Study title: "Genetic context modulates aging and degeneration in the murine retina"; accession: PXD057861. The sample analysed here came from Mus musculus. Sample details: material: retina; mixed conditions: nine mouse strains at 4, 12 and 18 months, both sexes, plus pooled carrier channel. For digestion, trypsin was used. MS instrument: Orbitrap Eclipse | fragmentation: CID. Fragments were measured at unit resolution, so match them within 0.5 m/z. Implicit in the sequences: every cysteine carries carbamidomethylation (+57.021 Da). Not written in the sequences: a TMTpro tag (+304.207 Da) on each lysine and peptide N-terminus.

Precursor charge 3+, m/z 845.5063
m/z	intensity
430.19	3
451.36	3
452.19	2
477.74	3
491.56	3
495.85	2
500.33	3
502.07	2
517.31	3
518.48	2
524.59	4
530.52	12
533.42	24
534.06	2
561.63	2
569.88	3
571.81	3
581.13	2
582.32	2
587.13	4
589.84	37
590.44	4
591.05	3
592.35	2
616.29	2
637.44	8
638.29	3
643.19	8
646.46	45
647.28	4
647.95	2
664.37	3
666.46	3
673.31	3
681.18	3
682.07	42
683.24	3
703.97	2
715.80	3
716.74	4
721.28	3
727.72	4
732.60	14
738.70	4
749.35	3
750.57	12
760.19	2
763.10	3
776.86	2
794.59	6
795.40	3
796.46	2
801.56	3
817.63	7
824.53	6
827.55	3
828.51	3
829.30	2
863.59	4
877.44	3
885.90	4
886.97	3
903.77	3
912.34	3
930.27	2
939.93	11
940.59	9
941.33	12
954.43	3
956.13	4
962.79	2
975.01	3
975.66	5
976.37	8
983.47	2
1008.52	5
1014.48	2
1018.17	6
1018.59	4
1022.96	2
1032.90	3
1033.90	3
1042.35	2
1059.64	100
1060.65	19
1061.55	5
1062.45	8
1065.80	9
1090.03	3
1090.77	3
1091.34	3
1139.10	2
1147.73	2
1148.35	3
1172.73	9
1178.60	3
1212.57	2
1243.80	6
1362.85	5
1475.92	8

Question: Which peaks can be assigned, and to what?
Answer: 1059.64 [y9], 646.46 [b9++], 682.07 [b10++], 589.84 [b8++], 533.42 [b7++], 1060.65 [y9 isotope], 732.60 [y6-H2O], 530.52 [y9++], 750.57 [y6], 1172.73 [y10], 1065.80 [b7], 940.59 [b15-H2O++], 637.44 [y5], 1475.92 [b11], 1243.80 [y11], 794.59 [b4], 1008.52 [b6], 1362.85 [b10], 863.59 [y7], 1178.60 [b8], 500.33 [y4], 795.40 [b4 isotope], 638.29 [y5 isotope], 592.35 [b2]

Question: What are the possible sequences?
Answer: WTTTTLGLLAIPVIIHPIDR
Est. probability: 0.99

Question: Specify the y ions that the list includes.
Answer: y4, y5, y6, y7, y9, y10 and y11.

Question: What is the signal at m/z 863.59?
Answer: The ion at m/z 863.59 is y7, corresponding to the last 7 residues (IIHPIDR), charge 1+.